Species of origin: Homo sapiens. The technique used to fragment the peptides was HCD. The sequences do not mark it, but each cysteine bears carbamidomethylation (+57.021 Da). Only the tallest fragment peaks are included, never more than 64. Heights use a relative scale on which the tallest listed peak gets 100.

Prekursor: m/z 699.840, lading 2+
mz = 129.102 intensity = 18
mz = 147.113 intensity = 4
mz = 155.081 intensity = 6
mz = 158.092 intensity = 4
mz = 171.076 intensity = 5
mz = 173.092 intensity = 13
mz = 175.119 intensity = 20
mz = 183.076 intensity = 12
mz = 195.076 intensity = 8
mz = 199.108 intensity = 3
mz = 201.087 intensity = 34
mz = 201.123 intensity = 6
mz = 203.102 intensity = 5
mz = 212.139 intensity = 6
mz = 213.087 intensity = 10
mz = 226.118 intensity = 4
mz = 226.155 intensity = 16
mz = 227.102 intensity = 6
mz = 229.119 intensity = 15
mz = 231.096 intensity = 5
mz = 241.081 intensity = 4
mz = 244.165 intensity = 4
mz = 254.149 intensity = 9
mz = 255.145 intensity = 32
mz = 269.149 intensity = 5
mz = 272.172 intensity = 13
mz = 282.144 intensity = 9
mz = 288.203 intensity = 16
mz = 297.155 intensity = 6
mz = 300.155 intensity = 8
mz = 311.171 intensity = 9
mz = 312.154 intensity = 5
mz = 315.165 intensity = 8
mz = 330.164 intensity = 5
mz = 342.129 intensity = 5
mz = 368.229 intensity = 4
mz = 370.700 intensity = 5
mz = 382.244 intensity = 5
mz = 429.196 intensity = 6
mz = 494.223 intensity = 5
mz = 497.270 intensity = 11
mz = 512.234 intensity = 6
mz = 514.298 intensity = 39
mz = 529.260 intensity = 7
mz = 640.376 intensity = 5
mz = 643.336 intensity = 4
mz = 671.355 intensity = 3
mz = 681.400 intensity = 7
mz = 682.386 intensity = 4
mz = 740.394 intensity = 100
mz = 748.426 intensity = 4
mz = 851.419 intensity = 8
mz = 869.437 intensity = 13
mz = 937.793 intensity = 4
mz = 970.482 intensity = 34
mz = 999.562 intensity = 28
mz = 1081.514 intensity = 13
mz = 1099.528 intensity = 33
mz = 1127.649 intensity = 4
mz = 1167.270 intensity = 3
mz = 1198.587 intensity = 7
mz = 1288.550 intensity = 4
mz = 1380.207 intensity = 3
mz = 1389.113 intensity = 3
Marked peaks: y6 at 740.394 | y4 at 514.298 | y8 at 970.482 | b2 at 201.087 | y9 at 1099.528 | y1 at 175.119 | y2 at 288.203 | internal-VE at 229.119 | a2 at 173.092 | y9-H2O at 1081.514 | y7 at 869.437 | b2-H2O at 183.076 | y4-NH3 at 497.270 | internal-ET-H2O at 213.087 | b3-H2O at 282.144 | b3 at 300.155 | y7-H2O at 851.419 | y10 at 1198.587 | b5-H2O at 512.234 | internal-EP at 227.102 | internal-VE-CO at 201.123 | b4 at 429.196 | internal-VET-H2O at 312.154 | internal-ET at 231.096 | internal-VET at 330.164 | y6 2+ at 370.700 | internal-ET-CO at 203.102 | y1-NH3 at 158.092 | y5 at 643.336 | internal-EP-CO at 199.108
Matches:
- Q[+0.9840]AVETEPEPELR, 0.99
Mods: deamidation on Q1
Elemental formula: C59H95N15O24
Theoretical neutral mass: 1397.6674 Da
Bond coverage: 9 of 11
Taxon: Homo sapiens
Measured neutral mass: 1397.665 Da
Residues whose order the peaks leave open: Q1-A2, P9-E10